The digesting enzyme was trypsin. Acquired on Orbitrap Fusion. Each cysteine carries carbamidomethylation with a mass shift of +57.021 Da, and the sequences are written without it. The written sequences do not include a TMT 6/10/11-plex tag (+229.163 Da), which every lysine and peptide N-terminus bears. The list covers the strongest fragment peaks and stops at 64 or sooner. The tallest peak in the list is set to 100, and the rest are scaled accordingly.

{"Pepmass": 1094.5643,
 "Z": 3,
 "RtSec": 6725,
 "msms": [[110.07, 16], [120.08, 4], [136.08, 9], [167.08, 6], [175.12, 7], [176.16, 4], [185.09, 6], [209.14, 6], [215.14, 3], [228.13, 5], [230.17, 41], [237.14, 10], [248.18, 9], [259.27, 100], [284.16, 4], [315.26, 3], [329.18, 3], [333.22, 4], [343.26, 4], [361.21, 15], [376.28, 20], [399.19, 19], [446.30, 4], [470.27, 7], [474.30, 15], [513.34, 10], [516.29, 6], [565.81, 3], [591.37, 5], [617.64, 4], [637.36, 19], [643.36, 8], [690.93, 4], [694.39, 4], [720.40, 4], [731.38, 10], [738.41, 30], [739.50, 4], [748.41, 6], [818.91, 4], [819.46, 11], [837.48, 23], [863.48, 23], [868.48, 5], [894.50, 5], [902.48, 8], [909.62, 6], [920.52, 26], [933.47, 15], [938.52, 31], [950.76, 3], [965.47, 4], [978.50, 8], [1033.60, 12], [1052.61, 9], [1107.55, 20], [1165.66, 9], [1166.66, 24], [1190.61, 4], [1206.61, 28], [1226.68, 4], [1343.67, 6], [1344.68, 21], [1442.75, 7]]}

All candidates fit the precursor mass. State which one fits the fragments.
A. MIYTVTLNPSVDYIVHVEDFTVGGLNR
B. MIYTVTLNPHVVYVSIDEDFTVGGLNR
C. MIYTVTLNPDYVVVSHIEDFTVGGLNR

A, that is, MIYTVTLNPSVDYIVHVEDFTVGGLNR. b and y ions matched to peaks: 15 for A, 12 for B and 12 for C.

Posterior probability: 0.90
Fragment annotation: 110.07 [Imm-H], 120.08 [Imm-F], 136.08 [Imm-Y], 167.08 [internal PS-H2O], 175.12 [y1], 185.09 [internal PS], 209.14 [internal VH-CO], 215.14 [internal TL], 228.13 [internal LN], 230.17 [tag ion], 237.14 [internal VH], 284.16 [internal PSV], 329.18 [internal TLN], 333.22 [a1], 361.21 [b1], 399.19 [internal PSVD], 446.30 [a2], 474.30 [b2], 516.29 [y5], 637.36 [b3], 720.40 [b4-H2O], 738.41 [b4], 819.46 [b5-H2O], 837.48 [b5], 863.48 [y8], 920.52 [b6-H2O], 938.52 [b6], 978.50 [y9], 1033.60 [b7-H2O], 1107.55 [y10], 1165.66 [b8], 1206.61 [y11], 1343.67 [y12], 1442.75 [y13]